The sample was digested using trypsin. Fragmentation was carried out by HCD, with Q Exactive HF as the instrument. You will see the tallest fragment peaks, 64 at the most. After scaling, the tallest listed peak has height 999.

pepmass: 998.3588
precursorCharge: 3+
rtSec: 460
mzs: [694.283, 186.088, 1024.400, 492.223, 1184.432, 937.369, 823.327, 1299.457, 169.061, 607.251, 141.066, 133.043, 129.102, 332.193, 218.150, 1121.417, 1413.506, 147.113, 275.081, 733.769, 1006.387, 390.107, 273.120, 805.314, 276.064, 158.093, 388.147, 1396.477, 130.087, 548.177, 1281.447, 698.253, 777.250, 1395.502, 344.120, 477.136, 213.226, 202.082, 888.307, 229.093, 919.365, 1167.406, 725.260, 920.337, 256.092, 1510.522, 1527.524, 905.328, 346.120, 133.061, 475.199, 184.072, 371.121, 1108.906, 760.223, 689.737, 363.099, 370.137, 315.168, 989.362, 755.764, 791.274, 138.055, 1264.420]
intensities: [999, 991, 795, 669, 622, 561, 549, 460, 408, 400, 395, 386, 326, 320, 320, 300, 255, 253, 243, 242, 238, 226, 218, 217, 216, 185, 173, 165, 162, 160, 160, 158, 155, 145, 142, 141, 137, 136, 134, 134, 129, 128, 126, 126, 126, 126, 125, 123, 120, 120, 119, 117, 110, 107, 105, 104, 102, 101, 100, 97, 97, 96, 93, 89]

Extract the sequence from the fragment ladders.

With a charge of 3+, the precursor at m/z 998.3588 amounts to 2992.055 Da as a neutral molecule.

y series, read from the C-terminus, starting from water plus a proton (19.018):
y1 147.113: +128.095 = K
y2 218.150: +71.037 = A
y3 332.193: +114.043 = N
y4 492.223: +160.030 = C(+57.02)
y5 607.251: +115.028 = D
y6 694.283: +87.032 = S
y7 823.327: +129.044 = E
y8 937.369: +114.042 = N
y9 1024.400: +87.031 = S
y10 1184.432: +160.032 = C(+57.02)
y11 1299.457: +115.025 = D
y12 1413.506: +114.049 = N
From the final y ion to the full peptide (MH+): 1579.56 = residues left unassigned

With a proton (1.007) as the starting point, the b ladder from the N-terminus reads:
b2 186.088: +185.081 = possibly A + N, or G + Q
b3 273.120: +87.032 = S
b4 388.147: +115.027 = D
b5 548.177: +160.030 = C(+57.02)
b7 777.250: +229.073 = possibly D + N
b9 1006.387: +229.137 = possibly K + T
b10 1121.417: +115.030 = D
b11 1281.447: +160.030 = C(+57.02)
b12 1395.502: +114.055 = N

Given the precursor mass, the b ion at 1395.502 and the y ion at 1413.506 break bonds that are 185.06 apart: possibly A + N, or G + Q

Putting the steps together: {185.081}SDC[Carbamidomethyl]{229.073}{229.137}DC[Carbamidomethyl]N{185.06}NDC[Carbamidomethyl]SNESDC[Carbamidomethyl]NAK. This is not a full sequence.

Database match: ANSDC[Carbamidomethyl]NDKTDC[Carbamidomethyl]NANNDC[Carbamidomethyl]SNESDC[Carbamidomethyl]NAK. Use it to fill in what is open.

185.081: AN, 185.080 by calculation
229.073: ND, 229.070 by calculation
229.137: KT, 229.143 by calculation
185.06: AN, 185.080 by calculation
Its calculated mass is 2992.056 Da, and the precursor gives 2992.055.

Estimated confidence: 0.99
Peak labels: {"147.113": "y1+", "218.150": "y2+", "332.193": "y3+", "492.223": "y4+", "607.251": "y5+", "694.283": "y6+", "823.327": "y7+", "937.369": "y8+", "1024.400": "y9+", "1184.432": "y10+", "1299.457": "y11+", "1413.506": "y12+", "186.088": "b2+", "273.120": "b3+", "388.147": "b4+", "548.177": "b5+", "777.250": "b7+", "1006.387": "b9+", "1121.417": "b10+", "1281.447": "b11+", "1395.502": "b12+", "698.253": "b12++", "733.769": "b13++", "129.102": "y1-H2O+", "130.087": "y1-NH3+", "315.168": "y3-NH3+", "475.199": "y4-NH3+", "805.314": "y7-H2O+", "919.365": "y8-H2O+", "920.337": "y8-NH3+", "1167.406": "y10-NH3+", "1396.477": "y12-NH3+", "1510.522": "y13-NH3+", "755.764": "y13-NH3++", "791.274": "y14-NH3++", "169.061": "b2-NH3+", "256.092": "b3-NH3+", "370.137": "b4-H2O+", "371.121": "b4-NH3+", "760.223": "b7-NH3+", "989.362": "b9-NH3+", "1264.420": "b11-NH3+", "689.737": "b12-NH3++", "725.260": "b13-NH3++", "158.093": "a2+", "184.072": "NS-H2O internal", "202.082": "NS internal", "229.093": "NN internal", "275.081": "C[Carbamidomethyl]N internal", "276.064": "DC[Carbamidomethyl] internal", "344.120": "NND internal", "346.120": "C[Carbamidomethyl]NA internal", "363.099": "SDC[Carbamidomethyl] internal", "390.107": "DC[Carbamidomethyl]N internal", "133.043": "imm C(cam)"}